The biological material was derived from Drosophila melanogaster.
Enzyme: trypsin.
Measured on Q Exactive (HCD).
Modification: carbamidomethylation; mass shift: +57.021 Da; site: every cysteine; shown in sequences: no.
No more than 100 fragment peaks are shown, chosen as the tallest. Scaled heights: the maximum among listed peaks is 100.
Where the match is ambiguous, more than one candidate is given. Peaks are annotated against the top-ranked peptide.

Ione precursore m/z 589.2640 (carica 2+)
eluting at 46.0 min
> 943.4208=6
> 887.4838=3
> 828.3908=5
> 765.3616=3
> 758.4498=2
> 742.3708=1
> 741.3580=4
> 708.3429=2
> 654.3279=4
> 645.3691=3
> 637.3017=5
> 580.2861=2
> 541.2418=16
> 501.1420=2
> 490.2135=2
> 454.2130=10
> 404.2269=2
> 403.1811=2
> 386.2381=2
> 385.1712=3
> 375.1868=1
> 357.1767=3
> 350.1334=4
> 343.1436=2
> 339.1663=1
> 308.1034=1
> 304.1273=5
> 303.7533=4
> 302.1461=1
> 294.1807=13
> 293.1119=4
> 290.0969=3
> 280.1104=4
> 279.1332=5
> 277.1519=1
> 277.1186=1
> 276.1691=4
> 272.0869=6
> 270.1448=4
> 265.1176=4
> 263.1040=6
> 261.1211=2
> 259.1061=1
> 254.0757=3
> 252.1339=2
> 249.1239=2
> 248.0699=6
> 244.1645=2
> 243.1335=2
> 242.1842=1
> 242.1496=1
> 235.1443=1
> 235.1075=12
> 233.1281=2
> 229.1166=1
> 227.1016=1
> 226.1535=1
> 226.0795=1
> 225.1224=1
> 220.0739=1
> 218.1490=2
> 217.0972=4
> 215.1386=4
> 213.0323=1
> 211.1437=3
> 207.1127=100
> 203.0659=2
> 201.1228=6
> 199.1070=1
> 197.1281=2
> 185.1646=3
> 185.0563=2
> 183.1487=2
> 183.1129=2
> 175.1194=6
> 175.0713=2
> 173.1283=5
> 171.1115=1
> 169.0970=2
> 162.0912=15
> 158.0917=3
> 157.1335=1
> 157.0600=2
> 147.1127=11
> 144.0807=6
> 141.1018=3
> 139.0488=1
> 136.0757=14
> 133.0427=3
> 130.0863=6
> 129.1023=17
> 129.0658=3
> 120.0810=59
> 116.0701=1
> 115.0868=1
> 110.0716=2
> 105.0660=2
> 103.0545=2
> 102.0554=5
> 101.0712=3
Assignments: 120.0810 -> immonium F, 129.1023 -> y1-H2O, 130.0863 -> y1-NH3, 133.0427 -> immonium C(cam), 147.1127 -> y1, 157.0600 -> internal SS-H2O, 173.1283 -> internal SI-CO, 175.0713 -> internal SS, 183.1129 -> internal SI-H2O, 185.0563 -> internal DS-H2O, 201.1228 -> internal SI, 203.0659 -> internal DS, 207.1127 -> a2, 217.0972 -> b2-H2O, 220.0739 -> internal SC-CO, 235.1075 -> b2, 248.0699 -> internal SC, 263.1040 -> internal FD, 272.0869 -> internal DSS-H2O, 276.1691 -> y2-H2O, 277.1519 -> y2-NH3, 280.1104 -> internal CF-CO, 290.0969 -> internal DSS, 294.1807 -> y2, 308.1034 -> internal CF, 350.1334 -> b3, 375.1868 -> internal SSIS, 403.1811 -> internal DSSI, 454.2130 -> y3, 541.2418 -> y4, 637.3017 -> y5-NH3, 654.3279 -> y5, 741.3580 -> y6, 828.3908 -> y7, 943.4208 -> y8
Best candidate: SFDSSISCFK
Confidence: confident, 99%
Formula: C51H76N12O18S | Theoretical neutral mass: 1176.5121 Da | Error: +1.1 ppm | Matched intensity: 65% | Cleavages seen: 8 of 9 | Protein match: Dipeptidase B, isoform A (Dip-B, Q9VFQ9) | Protein positions: 50-59 | Species: Drosophila melanogaster | Order not shown by the fragments: S1-F2